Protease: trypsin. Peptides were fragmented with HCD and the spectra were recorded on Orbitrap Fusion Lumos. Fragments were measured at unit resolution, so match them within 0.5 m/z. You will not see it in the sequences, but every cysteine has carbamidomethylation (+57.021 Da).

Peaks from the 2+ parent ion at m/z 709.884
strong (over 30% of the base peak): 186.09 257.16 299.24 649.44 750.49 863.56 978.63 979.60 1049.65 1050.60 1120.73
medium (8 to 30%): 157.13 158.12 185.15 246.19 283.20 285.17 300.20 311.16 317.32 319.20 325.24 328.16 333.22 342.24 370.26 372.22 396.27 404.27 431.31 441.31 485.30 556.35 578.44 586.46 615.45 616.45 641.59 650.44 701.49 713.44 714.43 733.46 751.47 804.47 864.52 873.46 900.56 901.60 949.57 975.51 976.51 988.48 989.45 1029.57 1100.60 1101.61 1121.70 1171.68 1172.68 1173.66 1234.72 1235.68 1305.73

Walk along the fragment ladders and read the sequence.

The precursor's neutral mass is 1417.753 Da, given m/z 709.884 and charge 2+.

y ladder as read from the C-terminus, with water plus a proton (19.018) as the base:
y2 246.19: +227.17 = possibly A + R, or K/Q + V, or L/I + N
y3 317.32: +71.13 = A
y4 431.31: +113.99 = N
y5 578.44: +147.13 = F
y6 649.44: +71.00 = A
y7 750.49: +101.05 = T
y8 863.56: +113.07 = L/I
y9 978.63: +115.07 = D
y10 1049.65: +71.02 = A
y11 1120.73: +71.08 = A
y12 1234.72: +113.99 = N
y13 1305.73: +71.01 = A
Last y -> MH+ (whole peptide): 113.03 = L/I

Series: b; read from: N-terminus; start: a proton (1.007):
b2 185.15: +184.14 = possibly A + L/I, or P + S
b3 299.24: +114.09 = N
b4 370.26: +71.02 = A
b5 441.31: +71.05 = A
b6 556.35: +115.04 = D
b ion 988.48: +432.13 = a stretch that the mass alone does not identify

Together the steps give LANAADLTAFNA[gap 227.17], with each open stretch written as its mass. L = Leu or Ile.

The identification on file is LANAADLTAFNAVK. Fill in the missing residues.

227.17 = VK (calculated 227.163)
Its calculated mass is 1417.757 Da, and the precursor gives 1417.753.

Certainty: 0.99
Fragment assignments: a(2) 157.13, b(2) 185.15, y(2) 246.19, b(3) 299.24, y(3) 317.32, a(4) 342.24, b(4) 370.26, y(4) 431.31, b(5) 441.31, b(6) 556.35, y(5) 578.44, y(6) 649.44, y(6) M+1 650.44, y(7)-17 733.46, y(7) 750.49, y(7) M+1 751.47, y(8) 863.56, y(8) M+1 864.52, y(9) 978.63, y(9) M+1 979.60, b(10) 988.48, b(10) M+1 989.45, y(10) 1049.65, y(10) M+1 1050.60, y(11) 1120.73, y(11) M+1 1121.70, y(12) 1234.72, y(12) M+1 1235.68, y(13) 1305.73